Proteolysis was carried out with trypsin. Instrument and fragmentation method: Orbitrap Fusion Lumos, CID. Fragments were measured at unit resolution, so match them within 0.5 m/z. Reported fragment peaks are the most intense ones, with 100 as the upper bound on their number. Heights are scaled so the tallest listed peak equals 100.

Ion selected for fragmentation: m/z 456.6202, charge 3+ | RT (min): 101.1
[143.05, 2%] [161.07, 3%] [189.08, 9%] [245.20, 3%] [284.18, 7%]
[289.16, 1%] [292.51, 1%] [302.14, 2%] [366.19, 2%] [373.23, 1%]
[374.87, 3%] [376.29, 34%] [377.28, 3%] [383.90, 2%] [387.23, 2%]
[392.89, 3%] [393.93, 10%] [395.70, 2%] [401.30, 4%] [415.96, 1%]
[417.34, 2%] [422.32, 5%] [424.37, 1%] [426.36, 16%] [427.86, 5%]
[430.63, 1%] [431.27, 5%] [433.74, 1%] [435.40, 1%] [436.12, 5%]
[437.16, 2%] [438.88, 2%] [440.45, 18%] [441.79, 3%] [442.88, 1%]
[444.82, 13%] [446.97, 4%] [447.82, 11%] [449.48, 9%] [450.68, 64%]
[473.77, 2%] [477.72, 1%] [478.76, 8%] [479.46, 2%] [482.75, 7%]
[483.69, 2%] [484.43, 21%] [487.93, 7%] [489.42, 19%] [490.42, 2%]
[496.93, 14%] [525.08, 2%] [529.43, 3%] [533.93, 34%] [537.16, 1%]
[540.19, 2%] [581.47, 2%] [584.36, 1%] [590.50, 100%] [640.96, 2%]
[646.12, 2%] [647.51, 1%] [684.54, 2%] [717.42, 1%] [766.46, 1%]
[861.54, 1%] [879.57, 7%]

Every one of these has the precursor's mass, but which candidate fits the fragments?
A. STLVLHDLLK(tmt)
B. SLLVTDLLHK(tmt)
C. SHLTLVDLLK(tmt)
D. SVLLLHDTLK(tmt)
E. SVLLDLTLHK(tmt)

A, i.e. STLVLHDLLK(tmt). b and y ions matched to peaks: 17 for A, 7 for B, 13 for C, 10 for D and 5 for E.

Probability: 0.99
Ion assignments: y(8)(2+) at 590.50 | prec-H2O(3+) at 450.68 | y(1) at 376.29 | y(7)(2+) at 533.93 | y(6)(2+) at 484.43 | y(2) at 489.42 | b(8)(2+) at 440.45 | b(9)(2+) at 496.93 | y(8)(3+) at 393.93 | b(2) at 189.08 | b(9)-H2O(2+) at 487.93 | b(3)-H2O at 284.18 | b(8) at 879.57 | b(8)-H2O(2+) at 431.27 | b(4) at 401.30 | y(2)(2+) at 245.20 | y(1) M+1 at 377.28 | a(2) at 161.07 | b(7)-H2O(2+) at 374.87 | b(3) at 302.14 | y(2) M+1 at 490.42